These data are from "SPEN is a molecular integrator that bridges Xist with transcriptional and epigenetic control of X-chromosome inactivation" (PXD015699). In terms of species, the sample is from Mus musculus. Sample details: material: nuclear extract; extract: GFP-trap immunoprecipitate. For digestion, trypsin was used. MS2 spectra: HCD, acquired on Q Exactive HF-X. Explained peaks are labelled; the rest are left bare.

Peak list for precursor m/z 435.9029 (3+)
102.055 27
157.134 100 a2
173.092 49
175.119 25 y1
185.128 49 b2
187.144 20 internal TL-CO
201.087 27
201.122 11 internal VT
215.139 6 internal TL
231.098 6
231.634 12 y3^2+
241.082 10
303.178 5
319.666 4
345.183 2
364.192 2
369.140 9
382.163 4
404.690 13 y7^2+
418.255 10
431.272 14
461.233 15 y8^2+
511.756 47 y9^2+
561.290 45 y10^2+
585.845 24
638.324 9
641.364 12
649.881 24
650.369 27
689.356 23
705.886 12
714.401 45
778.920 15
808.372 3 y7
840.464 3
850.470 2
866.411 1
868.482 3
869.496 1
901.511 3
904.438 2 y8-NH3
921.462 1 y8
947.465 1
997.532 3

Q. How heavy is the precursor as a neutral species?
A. By the relation M = (m/z − 1.00728) × 3, M is 1304.687 Da.

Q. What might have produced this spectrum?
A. ALVTLSSGDMRR
Estimated probability: 99%

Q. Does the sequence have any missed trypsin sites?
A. missed=1; after R11.

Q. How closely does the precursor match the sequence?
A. Theoretical m/z 435.9030; mass error -0.2 ppm.

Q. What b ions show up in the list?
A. b2.

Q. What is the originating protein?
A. Replication factor C subunit 5 (Rfc5, Q9D0F6), residues 203 to 214.